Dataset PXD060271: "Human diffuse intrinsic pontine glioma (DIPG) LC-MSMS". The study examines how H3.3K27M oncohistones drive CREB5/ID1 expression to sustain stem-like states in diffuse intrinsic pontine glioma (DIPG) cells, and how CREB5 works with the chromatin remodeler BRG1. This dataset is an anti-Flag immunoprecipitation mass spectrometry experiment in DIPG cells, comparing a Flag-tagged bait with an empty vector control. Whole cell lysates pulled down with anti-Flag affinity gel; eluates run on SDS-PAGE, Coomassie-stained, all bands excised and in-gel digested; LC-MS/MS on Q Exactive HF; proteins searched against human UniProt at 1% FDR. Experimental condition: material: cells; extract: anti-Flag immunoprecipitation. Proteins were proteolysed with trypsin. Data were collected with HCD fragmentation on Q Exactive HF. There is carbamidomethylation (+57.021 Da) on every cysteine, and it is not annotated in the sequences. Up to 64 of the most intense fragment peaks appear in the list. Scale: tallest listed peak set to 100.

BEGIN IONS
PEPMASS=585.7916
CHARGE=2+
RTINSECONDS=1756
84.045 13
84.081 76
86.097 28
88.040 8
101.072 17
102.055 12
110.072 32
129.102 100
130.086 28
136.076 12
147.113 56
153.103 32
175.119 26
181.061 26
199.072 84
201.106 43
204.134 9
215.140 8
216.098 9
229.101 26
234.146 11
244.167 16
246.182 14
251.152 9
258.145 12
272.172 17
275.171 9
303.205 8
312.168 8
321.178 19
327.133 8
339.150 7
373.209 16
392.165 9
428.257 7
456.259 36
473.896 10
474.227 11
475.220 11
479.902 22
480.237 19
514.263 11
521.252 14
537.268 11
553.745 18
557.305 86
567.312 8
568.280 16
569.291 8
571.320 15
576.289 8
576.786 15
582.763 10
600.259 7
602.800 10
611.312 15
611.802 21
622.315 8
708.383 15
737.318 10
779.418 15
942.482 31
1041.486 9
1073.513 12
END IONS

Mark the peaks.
{"y1-18": 129.10, "K-17 immonium": 84.08, "y1": 147.11, "a2": 201.11, "H immonium": 110.07, "y8": 942.48, "y1-17": 130.09, "L/I immonium": 86.10, "b2": 229.10, "y3": 321.18, "y6": 708.38, "y7": 779.42, "y5": 571.32, "parent-18^2+": 576.79, "y9": 1073.51, "Y immonium": 136.08, "y2": 234.15, "y9^2+": 537.27, "b6": 737.32, "b3": 392.17, "b5": 600.26}

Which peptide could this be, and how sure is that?
1) PMYAHHISSK | 99%

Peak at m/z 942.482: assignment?
The signal at m/z 942.482 corresponds to y8, namely the last 8 residues (YAHHISSK), charge 1+.

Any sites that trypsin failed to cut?
None were missed.